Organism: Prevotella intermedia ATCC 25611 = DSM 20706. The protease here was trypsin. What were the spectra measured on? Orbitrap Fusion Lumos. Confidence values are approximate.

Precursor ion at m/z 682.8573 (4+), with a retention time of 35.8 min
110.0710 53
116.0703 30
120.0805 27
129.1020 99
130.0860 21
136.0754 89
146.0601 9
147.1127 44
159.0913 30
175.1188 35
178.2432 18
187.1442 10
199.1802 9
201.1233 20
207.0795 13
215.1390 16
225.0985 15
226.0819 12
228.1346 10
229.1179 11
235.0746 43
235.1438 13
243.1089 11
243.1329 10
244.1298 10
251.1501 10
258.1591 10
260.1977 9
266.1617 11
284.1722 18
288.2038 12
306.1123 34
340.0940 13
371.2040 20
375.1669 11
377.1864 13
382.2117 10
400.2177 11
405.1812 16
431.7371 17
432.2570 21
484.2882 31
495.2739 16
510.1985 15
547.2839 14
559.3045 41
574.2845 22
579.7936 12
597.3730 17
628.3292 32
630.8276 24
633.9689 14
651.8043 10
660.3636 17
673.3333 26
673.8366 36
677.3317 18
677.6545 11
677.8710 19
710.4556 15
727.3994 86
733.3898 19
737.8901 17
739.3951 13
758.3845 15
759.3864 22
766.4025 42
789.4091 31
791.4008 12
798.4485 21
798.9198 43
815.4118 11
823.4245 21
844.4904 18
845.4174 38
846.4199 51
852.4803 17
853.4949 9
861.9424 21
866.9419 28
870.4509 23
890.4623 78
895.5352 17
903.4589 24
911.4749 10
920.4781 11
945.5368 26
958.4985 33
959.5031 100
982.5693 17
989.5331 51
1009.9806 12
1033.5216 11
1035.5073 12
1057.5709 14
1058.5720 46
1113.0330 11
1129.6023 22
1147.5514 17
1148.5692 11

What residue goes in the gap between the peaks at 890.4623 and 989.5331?
Peak-to-peak difference 99.0708; matches valine (V), residue mass 99.0684.

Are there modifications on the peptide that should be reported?
Yes, modified as follows: methylation on E10.

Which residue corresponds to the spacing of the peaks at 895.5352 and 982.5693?
Between the peaks lies a gap of 87.0341, matching serine (S), for which the residue mass is 87.0320.

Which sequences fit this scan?
* VGDKVEVYVE(me)NQEDKSGQLILSHK (highly likely)

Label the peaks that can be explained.
129.10 = a2, 136.08 = imm. Y, 727.40 = b7, 890.46 = b8, 110.07 = imm. H, 989.53 = b9, 147.11 = y1, 798.92 = y14 2+, 628.33 = b6, 484.29 = y4, 870.45 = y15 2+, 130.09 = y1-NH3, 861.94 = y15-NH3 2+, 371.20 = y3, 677.87 = y12 2+, 733.39 = y13-NH3 2+, 284.17 = y2, 895.54 = y8, 982.57 = y9, 597.37 = y5, 495.27 = b9 2+, 710.46 = y6, 1009.98 = b18 2+, 266.16 = y2-H2O, 400.22 = b4, 382.21 = b4-H2O, 244.13 = a3, 911.47 = y16-NH3 2+

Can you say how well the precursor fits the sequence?
Against the calculated m/z of 682.8593, the error is -2.9 ppm.

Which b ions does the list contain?
b4, b6, b7, b8, b9 and b18.

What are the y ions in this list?
y1, y2, y3, y4, y5, y6, y8, y9, y12, y14 and y15.

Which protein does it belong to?
Small ribosomal subunit protein bS1 (hbp, Q8VUE2), residues 85 to 108 (other genes whose proteins hold it: 2).